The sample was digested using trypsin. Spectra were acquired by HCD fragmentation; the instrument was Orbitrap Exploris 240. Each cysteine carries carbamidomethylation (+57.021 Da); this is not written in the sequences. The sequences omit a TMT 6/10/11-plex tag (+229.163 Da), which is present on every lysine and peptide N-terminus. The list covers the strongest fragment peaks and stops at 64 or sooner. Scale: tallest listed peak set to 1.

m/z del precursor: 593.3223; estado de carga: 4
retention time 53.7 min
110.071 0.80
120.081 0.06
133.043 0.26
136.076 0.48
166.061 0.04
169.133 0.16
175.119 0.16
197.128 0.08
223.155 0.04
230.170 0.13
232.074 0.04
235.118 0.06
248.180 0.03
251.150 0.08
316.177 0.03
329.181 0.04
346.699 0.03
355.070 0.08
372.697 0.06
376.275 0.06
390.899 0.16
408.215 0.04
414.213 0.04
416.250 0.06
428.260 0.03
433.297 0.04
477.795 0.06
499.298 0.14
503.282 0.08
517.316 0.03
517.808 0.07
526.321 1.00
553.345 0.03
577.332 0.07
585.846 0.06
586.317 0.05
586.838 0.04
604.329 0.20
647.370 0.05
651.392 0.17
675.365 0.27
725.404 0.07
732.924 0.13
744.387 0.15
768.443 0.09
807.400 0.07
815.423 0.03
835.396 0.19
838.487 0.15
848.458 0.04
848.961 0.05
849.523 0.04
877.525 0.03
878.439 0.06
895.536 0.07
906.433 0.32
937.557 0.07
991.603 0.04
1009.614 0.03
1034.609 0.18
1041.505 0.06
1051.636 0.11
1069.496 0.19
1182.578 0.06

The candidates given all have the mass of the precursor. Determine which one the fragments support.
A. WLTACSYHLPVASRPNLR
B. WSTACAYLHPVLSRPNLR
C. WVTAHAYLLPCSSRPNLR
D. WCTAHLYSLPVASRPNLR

Option B, WSTACAYLHPVLSRPNLR.

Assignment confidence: almost certain
Ions assigned: 110.071 imm. H, 133.043 imm. C(cam), 136.076 imm. Y, 169.133 internal PV-CO, 175.119 y1, 197.128 internal PV, 223.155 internal LH-CO, 230.170 whole tag, 232.074 internal AC, 235.118 internal HP, 251.150 internal LH, 414.213 internal YLH, 416.250 b1, 428.260 y7(2+), 477.795 y8(2+), 499.298 y4, 503.282 b2, 517.316 y9-H2O(2+), 517.808 y9-NH3(2+), 526.321 y9(2+), 553.345 internal PVLSR, 585.846 y10-H2O(2+), 586.317 b3-H2O, 604.329 b3, 647.370 a4, 651.392 y11(2+), 675.365 b4, 725.404 y6-NH3, 732.924 y12(2+), 768.443 y13(2+), 807.400 a5, 835.396 b5, 838.487 y7-NH3, 848.458 y14(2+), 848.961 y14(2+) iso1, 878.439 a6, 906.433 b6, 937.557 y8-NH3, 1034.609 y9-NH3, 1041.505 a7, 1051.636 y9, 1069.496 b7, 1182.578 b8